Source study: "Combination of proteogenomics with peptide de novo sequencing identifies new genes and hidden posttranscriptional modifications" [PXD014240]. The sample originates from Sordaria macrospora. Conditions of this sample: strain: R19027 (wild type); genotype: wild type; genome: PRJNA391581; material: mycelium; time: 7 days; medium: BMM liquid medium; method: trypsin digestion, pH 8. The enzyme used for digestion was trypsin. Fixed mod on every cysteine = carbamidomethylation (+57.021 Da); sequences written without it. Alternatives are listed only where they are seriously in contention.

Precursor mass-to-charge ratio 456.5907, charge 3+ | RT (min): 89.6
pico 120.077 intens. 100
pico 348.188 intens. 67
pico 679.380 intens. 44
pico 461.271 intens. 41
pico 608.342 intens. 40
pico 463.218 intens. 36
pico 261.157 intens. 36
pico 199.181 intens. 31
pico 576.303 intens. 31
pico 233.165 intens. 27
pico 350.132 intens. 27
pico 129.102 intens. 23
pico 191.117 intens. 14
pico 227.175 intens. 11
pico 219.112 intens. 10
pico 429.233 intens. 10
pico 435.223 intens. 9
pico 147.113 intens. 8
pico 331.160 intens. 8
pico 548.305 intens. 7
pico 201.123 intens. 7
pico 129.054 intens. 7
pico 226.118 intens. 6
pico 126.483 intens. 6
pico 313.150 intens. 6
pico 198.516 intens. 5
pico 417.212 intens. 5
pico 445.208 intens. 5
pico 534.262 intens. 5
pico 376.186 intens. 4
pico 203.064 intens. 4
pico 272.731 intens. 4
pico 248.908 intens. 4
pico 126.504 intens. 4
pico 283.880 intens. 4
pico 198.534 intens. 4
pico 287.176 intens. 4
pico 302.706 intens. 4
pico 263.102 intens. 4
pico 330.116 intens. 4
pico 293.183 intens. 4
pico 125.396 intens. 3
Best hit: IISDFLAFISNK
How sure: 99%
Close rivals: n/a
Molecular formula: C65H102N14O18; Calculated mass: 1366.7497 Da; Precursor error: +0.5 ppm; Share of listed intensity explained: 67%; From protein: Vacuolar protein sorting-associated protein 9a (SMACR_00836, A0A8S9A3A3); Taxon: Sordaria macrospora
Labelled peaks: 147.113 [y1]; 261.157 [y2]; 348.188 [y3]; 461.271 [y4]; 608.342 [y5]; 679.380 [y6]; 227.175 [b2]; 429.233 [b4]; 576.303 [b5]; 129.102 [y1-H2O]; 331.160 [y3-NH3]; 199.181 [a2]; 548.305 [a5]; 191.117 [internal-AF-CO]; 201.123 [internal-IS]; 219.112 [internal-AF]; 263.102 [internal-DF]; 350.132 [internal-SDF]; 376.186 [internal-DFL]; 463.218 [internal-ISDF]